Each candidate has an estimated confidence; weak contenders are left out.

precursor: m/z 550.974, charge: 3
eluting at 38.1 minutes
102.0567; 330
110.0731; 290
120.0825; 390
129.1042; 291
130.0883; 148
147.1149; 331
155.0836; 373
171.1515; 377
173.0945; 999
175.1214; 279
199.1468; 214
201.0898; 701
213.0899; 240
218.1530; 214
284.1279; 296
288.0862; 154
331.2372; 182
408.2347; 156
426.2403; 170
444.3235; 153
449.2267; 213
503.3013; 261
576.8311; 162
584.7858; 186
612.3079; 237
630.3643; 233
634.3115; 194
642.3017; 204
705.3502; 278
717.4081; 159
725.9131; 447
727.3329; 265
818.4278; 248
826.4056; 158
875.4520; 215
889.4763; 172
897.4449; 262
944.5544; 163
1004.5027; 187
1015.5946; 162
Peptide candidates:
1) AEAINHAGNTEVLLAK	near certain, 99%
Monoisotopic mass: 1649.8737 Da
Share of listed intensity explained: 44%
Bond coverage: 8 of 15
Precursor neutral mass: 1649.900 Da
Order not fixed by the main ion series: A1-E2, A3-N5, G8-V12
Peaks accounted for:
* 102.0567 = immonium E
* 110.0731 = immonium H
* 129.1042 = y_1-H2O
* 130.0883 = y_1-NH3
* 147.1149 = y_1
* 173.0945 = a_2
* 201.0898 = b_2
* 218.1530 = y_2
* 331.2372 = y_3
* 444.3235 = y_4
* 576.8311 = y_11 2+
* 717.4081 = y_14-NH3 2+
* 725.9131 = y_14 2+
* 944.5544 = y_9
* 1015.5946 = y_10

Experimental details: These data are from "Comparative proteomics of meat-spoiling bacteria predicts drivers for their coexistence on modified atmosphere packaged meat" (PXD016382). Recorded for this sample: material: bacterial cells; medium: meat simulation medium; time: exponential growth phase. The enzyme used for digestion was trypsin. Fragmentation was carried out by HCD, with Q Exactive HF-X as the instrument.